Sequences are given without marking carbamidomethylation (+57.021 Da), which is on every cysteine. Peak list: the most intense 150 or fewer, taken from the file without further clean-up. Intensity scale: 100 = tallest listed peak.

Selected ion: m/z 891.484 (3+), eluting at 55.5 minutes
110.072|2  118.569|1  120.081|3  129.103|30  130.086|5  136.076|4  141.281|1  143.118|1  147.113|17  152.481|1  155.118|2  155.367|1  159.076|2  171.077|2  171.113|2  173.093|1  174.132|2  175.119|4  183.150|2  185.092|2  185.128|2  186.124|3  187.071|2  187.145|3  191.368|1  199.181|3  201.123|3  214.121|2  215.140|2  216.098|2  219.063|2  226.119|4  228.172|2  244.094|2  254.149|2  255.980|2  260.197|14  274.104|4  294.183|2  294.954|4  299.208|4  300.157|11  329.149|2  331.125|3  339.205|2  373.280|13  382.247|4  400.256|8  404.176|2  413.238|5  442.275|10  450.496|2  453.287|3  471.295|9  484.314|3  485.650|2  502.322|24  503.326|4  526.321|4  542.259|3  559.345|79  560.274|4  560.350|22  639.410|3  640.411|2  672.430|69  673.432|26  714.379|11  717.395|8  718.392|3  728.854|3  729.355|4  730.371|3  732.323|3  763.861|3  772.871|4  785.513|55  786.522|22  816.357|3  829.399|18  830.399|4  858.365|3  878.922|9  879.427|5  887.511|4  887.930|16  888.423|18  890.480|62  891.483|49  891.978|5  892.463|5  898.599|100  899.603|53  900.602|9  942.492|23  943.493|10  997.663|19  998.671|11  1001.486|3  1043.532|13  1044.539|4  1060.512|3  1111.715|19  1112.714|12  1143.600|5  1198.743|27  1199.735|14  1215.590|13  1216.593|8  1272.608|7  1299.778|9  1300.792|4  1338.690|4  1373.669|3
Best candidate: KVATAQDDITGDGTTSNVLIIGELLK (near certain)
Modifications: none; Elemental formula: C115H198N30O42; Monoisotopic mass: 2671.4280 Da; Bond coverage: 22 of 25; Protein's organism: Homo sapiens; Order not fixed by the main ion series: K1-V2, Q6-D7, G11-D12
Assigned peaks: y8 898.60 | y5 559.35 | y6 672.43 | y7 785.51 | y8 iso1 899.60 | precursor(3+) 891.48 | y1-H2O 129.10 | y11 1198.74 | y6 iso1 673.43 | y4 502.32 | b9 942.49 | y7 iso1 786.52 | y5 iso1 560.35 | y10 1111.72 | y9 997.66 | b8 829.40 | y1 147.11 | b18(2+) 887.93 | y2 260.20 | b10 1043.53 | y3 373.28 | b12 1215.59 | y10 iso1 1112.71 | int. IGE 300.16 | y9 iso1 998.67 | b7 714.38 | b9 iso1 943.49 | y8 iso2 900.60 | y12 1299.78 | b18-H2O(2+) 878.92 | b5 471.30 | b12 iso1 1216.59 | b4 400.26 | b13 1272.61 | y1-NH3 130.09 | int. IIGE 413.24 | b18-H2O(2+) iso1 879.43 | b15-H2O(2+) iso1 729.36 | b4-H2O 382.25 | b3 299.21 | y12 iso1 1300.79 | b10 iso1 1044.54 | b8 iso1 830.40 | int. TGD 274.10 | y4 iso1 503.33 | b15-H2O(2+) 728.85 | b14 1373.67 | b5-H2O 453.29 | y3(2+) 187.15 | int. TGDG 331.13 | y4-H2O 484.31 | int. NV-CO 186.12 | int. TTSN 404.18 | int. QD 244.09 | int. NV 214.12 | int. IT 215.14 | int. GE 187.07 | int. VA 171.11 | int. QD-CO 216.10 | b2 228.17 | int. TG 159.08 | int. AT 173.09 | int. VA-CO 143.12

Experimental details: The material is from Homo sapiens. Tandem mass spectra were obtained by HCD.